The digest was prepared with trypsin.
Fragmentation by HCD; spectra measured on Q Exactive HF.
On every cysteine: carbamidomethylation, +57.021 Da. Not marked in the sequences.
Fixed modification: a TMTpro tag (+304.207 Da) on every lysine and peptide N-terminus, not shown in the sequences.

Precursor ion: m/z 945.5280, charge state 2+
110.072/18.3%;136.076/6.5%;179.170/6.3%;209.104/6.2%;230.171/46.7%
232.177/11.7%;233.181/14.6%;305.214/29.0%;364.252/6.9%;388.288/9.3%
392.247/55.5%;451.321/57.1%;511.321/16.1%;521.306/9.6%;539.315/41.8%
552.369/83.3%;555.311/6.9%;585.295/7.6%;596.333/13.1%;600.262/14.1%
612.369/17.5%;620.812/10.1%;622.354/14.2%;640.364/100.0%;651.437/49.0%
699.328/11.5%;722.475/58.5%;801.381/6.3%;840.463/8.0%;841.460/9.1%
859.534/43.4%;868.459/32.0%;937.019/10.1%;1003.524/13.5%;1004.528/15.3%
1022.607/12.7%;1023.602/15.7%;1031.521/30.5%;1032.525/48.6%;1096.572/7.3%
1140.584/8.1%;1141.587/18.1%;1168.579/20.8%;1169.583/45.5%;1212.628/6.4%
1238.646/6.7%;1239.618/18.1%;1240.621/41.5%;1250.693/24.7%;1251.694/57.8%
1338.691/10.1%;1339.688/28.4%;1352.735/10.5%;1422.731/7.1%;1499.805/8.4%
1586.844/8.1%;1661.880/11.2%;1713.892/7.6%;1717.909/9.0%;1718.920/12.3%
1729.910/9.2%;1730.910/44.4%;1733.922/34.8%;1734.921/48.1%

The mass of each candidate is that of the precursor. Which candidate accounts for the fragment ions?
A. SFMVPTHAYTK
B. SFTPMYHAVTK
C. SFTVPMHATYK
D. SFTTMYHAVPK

B

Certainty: 99%
Matched peaks: 110.07 is immonium H, 136.08 is immonium Y, 209.10 is HA internal, 305.21 is tag ion, 364.25 is a1, 392.25 is b1, 451.32 is y1, 511.32 is a2, 521.31 is b2-H2O, 539.32 is b2, 552.37 is y2, 600.26 is PMYHA internal, 612.37 is a3, 622.35 is b3-H2O, 640.36 is b3, 651.44 is y3, 699.33 is PMYHAV internal, 722.48 is y4, 840.46 is a5, 859.53 is y5, 868.46 is b5, 937.02 is precursor-NH3(2+), 1003.52 is a6, 1004.53 is a6 M+1, 1031.52 is b6, 1140.58 is a7, 1168.58 is b7, 1239.62 is b8, 1250.69 is y8, 1338.69 is b9